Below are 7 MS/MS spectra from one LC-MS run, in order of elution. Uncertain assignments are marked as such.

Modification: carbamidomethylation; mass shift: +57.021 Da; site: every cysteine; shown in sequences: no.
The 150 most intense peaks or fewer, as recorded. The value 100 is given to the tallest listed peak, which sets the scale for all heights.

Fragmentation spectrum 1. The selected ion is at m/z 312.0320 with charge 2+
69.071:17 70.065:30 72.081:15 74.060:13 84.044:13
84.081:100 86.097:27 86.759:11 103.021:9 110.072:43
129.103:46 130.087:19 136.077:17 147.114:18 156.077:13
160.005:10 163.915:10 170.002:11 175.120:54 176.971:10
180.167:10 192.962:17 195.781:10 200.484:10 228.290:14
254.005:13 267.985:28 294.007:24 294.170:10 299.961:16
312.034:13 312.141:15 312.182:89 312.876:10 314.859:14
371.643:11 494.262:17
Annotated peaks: -
Best match: unassigned
Neutral mass: 622.049 Da

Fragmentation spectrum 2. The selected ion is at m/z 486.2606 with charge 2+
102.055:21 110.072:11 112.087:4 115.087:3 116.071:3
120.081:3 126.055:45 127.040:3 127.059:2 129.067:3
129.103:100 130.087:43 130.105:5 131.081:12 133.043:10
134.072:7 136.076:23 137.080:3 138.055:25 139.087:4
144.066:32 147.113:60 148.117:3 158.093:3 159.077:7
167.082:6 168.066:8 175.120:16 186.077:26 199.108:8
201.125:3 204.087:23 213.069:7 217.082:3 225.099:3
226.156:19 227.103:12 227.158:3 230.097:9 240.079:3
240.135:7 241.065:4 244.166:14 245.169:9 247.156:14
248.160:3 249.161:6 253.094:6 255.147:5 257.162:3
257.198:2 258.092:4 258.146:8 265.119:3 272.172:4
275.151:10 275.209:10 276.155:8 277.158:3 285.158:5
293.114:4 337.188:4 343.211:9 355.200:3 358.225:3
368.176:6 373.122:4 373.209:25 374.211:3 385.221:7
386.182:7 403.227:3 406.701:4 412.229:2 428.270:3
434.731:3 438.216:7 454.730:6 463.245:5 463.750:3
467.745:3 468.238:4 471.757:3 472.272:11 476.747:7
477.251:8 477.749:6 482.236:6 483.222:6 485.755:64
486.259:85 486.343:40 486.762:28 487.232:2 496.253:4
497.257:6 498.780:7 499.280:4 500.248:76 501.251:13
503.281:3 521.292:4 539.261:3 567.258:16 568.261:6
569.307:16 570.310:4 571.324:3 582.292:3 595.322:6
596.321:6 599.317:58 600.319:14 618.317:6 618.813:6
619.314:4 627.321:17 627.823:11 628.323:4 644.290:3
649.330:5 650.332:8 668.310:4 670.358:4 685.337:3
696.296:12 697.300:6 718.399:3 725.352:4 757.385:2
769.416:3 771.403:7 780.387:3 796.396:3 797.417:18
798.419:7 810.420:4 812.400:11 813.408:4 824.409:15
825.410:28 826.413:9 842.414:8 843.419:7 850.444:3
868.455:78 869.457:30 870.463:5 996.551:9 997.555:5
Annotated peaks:
102.055 → imm. E
112.087 → imm. R-17
129.103 → y1-18
130.087 → y1-17
130.105 → y1-18 iso1
147.113 → y1
148.117 → y1 iso1
258.146 → y2-18
355.200 → y3-18
373.209 → y3
374.211 → y3 iso1
385.221 → b3
482.236 → b4-18
483.222 → b4-17
500.248 → b4
501.251 → b4 iso1
571.324 → a5
582.292 → b5-17
599.317 → b5
600.319 → b5 iso1
797.417 → a7
798.419 → a7 iso1
825.410 → b7
826.413 → b7 iso1
Best match: RLDDVPEK (tentative)
Neutral mass: 970.507 Da

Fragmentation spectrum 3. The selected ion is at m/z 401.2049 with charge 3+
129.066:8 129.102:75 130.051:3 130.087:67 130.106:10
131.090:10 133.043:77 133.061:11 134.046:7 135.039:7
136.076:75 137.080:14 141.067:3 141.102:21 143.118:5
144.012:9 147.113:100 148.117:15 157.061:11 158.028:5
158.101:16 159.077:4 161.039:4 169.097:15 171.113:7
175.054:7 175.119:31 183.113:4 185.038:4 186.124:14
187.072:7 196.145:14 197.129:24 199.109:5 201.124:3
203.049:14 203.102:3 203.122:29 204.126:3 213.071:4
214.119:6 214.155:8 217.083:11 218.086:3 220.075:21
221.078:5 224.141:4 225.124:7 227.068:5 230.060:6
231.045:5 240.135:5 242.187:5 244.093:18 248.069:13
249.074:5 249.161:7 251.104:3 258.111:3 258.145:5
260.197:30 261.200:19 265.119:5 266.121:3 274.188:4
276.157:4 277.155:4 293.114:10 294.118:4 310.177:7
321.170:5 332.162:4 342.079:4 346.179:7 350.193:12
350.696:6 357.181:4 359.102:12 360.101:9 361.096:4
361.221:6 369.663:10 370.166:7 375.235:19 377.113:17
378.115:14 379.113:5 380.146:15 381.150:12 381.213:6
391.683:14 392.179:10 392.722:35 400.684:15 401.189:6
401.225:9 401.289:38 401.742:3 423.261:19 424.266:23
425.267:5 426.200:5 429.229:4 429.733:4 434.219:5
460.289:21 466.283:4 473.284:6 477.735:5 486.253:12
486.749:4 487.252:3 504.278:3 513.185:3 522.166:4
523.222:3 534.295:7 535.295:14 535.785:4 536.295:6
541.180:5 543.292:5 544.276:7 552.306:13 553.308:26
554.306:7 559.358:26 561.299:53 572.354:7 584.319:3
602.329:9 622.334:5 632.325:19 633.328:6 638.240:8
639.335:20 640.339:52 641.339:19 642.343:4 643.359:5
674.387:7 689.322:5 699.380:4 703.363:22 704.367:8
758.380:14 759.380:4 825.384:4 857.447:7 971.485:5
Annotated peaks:
129.102 → y1-18
130.087 → y1-17
130.106 → y1-18 iso1
131.090 → y1-17 iso1
147.113 → y1
148.117 → y1 iso1
203.122 → a2
204.126 → a2 iso1
429.229 → y7^2+
429.733 → y7^2+ iso1
477.735 → y8-17^2+
486.253 → y8^2+
535.785 → y9^2+
643.359 → y5
758.380 → y6
759.380 → y6 iso1
857.447 → y7
971.485 → y8
Best match: MVNVDRPQDK (fairly confident)
Calculated mass: 1200.5921 Da
Bond coverage: 6 of 9
Neutral mass: 1200.593 Da

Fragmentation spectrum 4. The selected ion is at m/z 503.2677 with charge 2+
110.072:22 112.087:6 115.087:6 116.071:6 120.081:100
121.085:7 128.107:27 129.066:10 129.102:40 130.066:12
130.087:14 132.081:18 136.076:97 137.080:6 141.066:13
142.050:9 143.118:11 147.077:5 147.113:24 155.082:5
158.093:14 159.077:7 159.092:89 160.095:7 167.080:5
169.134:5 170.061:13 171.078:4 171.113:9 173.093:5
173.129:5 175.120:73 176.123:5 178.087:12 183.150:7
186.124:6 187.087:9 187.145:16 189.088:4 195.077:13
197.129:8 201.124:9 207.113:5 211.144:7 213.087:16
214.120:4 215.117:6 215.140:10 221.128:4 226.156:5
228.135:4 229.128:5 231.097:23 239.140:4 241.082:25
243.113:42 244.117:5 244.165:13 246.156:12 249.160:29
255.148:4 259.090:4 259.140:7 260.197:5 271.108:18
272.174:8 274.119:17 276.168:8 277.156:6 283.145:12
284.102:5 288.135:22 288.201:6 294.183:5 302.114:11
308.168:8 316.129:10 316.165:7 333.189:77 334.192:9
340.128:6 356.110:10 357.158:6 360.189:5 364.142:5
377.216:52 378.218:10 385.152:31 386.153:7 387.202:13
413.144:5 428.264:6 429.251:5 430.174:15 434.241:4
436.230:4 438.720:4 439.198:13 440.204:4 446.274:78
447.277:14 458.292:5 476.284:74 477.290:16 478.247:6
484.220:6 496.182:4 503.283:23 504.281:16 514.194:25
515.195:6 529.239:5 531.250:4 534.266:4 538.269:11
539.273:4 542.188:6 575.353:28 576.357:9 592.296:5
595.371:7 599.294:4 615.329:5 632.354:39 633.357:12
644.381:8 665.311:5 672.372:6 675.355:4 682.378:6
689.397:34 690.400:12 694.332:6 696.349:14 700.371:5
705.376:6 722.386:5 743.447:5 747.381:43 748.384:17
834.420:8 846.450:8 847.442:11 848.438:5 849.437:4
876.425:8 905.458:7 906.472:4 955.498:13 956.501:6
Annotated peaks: -
Best match: unidentified
Neutral mass: 1004.521 Da

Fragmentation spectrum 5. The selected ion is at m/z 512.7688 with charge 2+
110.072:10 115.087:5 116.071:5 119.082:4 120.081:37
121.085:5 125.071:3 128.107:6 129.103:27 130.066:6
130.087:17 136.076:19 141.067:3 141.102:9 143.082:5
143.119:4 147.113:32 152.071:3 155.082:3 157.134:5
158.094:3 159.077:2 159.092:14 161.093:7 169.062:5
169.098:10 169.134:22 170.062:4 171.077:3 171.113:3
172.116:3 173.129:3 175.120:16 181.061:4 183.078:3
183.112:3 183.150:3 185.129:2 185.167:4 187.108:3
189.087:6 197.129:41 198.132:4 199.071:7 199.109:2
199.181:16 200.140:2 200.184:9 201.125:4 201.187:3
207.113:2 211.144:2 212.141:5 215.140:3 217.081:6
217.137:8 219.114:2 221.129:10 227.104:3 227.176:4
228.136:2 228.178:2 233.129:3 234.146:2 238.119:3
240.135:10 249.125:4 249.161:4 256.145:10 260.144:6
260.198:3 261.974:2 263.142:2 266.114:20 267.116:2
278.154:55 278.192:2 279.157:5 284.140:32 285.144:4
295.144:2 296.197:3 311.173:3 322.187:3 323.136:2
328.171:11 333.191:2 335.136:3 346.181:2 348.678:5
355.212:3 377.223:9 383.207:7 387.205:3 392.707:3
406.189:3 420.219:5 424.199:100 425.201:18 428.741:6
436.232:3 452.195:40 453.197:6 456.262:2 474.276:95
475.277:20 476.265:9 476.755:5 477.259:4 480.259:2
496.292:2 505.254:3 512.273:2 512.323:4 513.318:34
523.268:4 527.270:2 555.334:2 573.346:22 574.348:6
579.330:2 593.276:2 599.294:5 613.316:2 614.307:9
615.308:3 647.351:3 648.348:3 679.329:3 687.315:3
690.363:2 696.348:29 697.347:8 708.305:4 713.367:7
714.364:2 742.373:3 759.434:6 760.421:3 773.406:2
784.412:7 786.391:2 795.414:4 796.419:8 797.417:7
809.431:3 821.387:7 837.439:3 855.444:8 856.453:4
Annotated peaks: -
Best match: not identified
Neutral mass: 1023.523 Da

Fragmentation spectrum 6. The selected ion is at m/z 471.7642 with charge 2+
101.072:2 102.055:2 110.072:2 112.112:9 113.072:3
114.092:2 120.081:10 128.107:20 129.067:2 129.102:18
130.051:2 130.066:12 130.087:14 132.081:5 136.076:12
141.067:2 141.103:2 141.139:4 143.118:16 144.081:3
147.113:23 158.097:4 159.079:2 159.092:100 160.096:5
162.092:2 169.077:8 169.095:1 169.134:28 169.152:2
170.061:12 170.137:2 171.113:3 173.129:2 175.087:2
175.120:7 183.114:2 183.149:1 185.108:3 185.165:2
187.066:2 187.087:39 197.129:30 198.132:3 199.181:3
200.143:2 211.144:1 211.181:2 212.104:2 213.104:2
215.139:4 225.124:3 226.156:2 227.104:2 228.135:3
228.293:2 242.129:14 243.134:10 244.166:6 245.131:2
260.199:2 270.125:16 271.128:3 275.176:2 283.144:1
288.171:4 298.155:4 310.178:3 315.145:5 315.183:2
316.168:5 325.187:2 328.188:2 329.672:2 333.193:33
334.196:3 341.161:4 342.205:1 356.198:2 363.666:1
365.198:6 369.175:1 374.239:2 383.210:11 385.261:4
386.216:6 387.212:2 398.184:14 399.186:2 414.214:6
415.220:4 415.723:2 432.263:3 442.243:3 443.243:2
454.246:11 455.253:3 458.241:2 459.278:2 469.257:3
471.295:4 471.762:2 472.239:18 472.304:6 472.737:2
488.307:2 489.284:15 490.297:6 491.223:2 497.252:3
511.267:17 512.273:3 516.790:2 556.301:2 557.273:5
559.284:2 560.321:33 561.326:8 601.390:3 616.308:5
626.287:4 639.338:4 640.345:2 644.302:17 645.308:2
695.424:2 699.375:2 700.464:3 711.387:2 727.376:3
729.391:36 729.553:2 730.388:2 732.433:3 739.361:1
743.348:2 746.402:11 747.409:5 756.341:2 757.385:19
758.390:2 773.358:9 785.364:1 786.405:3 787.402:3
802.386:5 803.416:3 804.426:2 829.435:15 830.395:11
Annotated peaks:
102.055 → imm. E
175.120 → y1
315.183 → y3-18
316.168 → y3-17
333.193 → y3
334.196 → y3 iso1
356.198 → b6^2+
365.198 → b3-18
383.210 → b3
454.246 → b4
455.253 → b4 iso1
489.284 → y4
560.321 → y5
561.326 → y5 iso1
711.387 → b6
Best match: RPEARTGR (doubtful)
Neutral mass: 941.514 Da

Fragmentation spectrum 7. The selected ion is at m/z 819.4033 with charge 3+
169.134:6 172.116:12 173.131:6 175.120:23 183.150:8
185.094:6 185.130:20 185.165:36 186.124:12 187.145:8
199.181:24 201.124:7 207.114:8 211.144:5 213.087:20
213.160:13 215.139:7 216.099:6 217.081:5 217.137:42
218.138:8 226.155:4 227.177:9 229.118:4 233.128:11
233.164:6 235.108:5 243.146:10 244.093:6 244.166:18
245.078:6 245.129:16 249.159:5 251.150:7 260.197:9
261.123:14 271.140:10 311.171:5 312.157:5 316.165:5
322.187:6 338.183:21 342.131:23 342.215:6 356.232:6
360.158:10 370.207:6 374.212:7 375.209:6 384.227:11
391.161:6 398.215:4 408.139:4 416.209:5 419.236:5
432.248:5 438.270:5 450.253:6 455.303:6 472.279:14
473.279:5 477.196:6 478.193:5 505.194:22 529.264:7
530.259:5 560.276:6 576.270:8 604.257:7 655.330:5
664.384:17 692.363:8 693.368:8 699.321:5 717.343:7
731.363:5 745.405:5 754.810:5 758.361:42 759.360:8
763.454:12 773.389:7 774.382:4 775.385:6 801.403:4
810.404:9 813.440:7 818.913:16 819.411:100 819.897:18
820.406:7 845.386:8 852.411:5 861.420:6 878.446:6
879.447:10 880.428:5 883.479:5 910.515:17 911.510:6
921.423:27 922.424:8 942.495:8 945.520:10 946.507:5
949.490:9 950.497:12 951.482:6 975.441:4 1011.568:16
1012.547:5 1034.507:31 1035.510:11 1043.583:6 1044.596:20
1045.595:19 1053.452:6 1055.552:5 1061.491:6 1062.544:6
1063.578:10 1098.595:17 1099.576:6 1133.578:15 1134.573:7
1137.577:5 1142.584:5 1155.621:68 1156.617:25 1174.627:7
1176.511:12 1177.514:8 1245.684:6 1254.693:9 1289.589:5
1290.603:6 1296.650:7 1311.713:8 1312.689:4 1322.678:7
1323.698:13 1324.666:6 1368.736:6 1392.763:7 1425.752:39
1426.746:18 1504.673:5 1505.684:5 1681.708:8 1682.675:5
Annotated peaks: -
Best match: unidentified
Neutral mass: 2455.188 Da

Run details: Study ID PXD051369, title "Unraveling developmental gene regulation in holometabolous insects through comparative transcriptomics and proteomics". The sample material stems from Bombyx mori. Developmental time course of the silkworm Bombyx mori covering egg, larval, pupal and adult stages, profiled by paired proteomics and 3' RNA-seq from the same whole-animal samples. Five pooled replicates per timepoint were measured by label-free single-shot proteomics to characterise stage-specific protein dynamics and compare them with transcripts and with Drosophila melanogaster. Recorded for this sample: material: whole animal; time: pupa, day 3 post-pupation; stage: pupa. The proteins underwent trypsin digestion. The measurements used Orbitrap Exploris 480 as the mass spectrometer and HCD for fragmentation.